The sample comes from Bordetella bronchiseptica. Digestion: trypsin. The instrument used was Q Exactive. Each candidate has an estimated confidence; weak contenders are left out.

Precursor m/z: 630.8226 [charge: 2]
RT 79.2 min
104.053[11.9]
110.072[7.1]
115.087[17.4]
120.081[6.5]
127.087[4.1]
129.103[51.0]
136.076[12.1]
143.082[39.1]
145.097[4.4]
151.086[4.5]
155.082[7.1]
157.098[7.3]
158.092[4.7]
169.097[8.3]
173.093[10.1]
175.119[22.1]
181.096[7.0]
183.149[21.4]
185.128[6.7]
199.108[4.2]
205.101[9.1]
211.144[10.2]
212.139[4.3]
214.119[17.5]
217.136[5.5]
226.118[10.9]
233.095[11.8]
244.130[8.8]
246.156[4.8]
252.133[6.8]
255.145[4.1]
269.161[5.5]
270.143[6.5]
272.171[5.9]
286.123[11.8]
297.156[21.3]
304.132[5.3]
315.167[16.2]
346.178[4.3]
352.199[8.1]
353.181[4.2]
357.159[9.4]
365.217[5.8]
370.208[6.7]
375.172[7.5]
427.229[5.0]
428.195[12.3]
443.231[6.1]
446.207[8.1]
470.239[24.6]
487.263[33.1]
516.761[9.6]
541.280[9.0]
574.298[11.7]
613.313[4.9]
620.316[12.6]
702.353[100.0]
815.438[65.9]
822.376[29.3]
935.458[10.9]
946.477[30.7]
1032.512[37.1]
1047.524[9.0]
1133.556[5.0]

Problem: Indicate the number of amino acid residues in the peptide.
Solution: It has 14 residues.

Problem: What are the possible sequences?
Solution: AAATMLAGSPGSAR, probability 99%

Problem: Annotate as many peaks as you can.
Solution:
immonium M	104.053
a2+	115.087
internal PG-CO	127.087
b2+	143.082
internal AT-CO	145.097
internal PG	155.082
y1-NH3+	158.092
internal AT	173.093
y1+	175.119
internal LA	185.128
internal TM-CO	205.101
b3+	214.119
internal AAT-H2O	226.118
internal TM	233.095
internal AAT	244.130
y2+	246.156
internal ATM-H2O	286.123
b4-H2O+	297.156
internal ATM	304.132
b4+	315.167
internal TML	346.178
internal AATM	375.172
b5-H2O+	428.195
b5+	446.207
y5-NH3+	470.239
y5+	487.263
b6-H2O+	541.280
y6+	574.298
y8+	702.353
y9+	815.438
y10+	946.477
y11+	1047.524
Likely interfering peptide: KTPLSDFSNPR (2+, m/z 631.33): y2+ 272.171, y5+ 620.316, y7+ 822.376, y8+ 935.458, y9+ 1032.512, y10+ 1133.556